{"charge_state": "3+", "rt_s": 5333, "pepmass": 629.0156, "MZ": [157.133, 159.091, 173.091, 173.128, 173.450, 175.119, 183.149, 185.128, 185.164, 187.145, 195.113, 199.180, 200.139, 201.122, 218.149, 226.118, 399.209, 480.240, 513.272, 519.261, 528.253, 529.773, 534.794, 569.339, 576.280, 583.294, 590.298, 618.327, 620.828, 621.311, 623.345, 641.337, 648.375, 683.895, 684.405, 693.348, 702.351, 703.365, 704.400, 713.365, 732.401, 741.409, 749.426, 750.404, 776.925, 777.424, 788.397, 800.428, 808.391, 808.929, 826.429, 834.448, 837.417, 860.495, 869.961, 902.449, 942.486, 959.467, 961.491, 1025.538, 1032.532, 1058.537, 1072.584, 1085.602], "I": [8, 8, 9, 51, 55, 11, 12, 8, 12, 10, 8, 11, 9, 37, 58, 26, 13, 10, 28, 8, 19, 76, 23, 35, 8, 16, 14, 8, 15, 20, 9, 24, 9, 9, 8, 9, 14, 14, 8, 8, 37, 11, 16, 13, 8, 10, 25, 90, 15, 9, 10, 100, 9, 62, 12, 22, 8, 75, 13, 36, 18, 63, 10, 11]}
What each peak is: [(157.133, "int IA-28"), (159.091, "immonium W"), (185.128, "int IA"), (200.139, "y2-18"), (201.122, "y2-17"), (218.149, "y2"), (226.118, "int PQ"), (513.272, "y9^2+"), (519.261, "y4"), (534.794, "b9-17^2+"), (569.339, "b5"), (590.298, "y5"), (623.345, "p-17^3+"), (648.375, "b11^2+"), (683.895, "b12^2+"), (732.401, "b6"), (776.925, "b13^2+"), (777.424, "b13^2+ 13C"), (800.428, "y7"), (834.448, "b14^2+"), (860.495, "b7"), (869.961, "b15^2+"), (1025.538, "y9"), (1085.602, "b9")]
Proposed peptide: RLGLEYKPQPIAWDAK 0.99
Mods: none; Molecular formula: C88H137N23O23; Calculated mass: 1884.0258 Da; Mass error: -0.4 ppm; From protein: Amino acid ABC transporter substrate-binding protein (WMQ36_28870, A0ABV1DH30); Organism: Enterocloster hominis; Order not shown by the fragments: R1-E5, P8-Q9, P10-I11

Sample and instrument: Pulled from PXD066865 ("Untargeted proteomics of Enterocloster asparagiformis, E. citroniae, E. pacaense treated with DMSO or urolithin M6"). Sample conditions: material: cell lysate; treatment: vehicle (DMSO); time: 4 h. Digestion protease: trypsin. MS used: Orbitrap Fusion.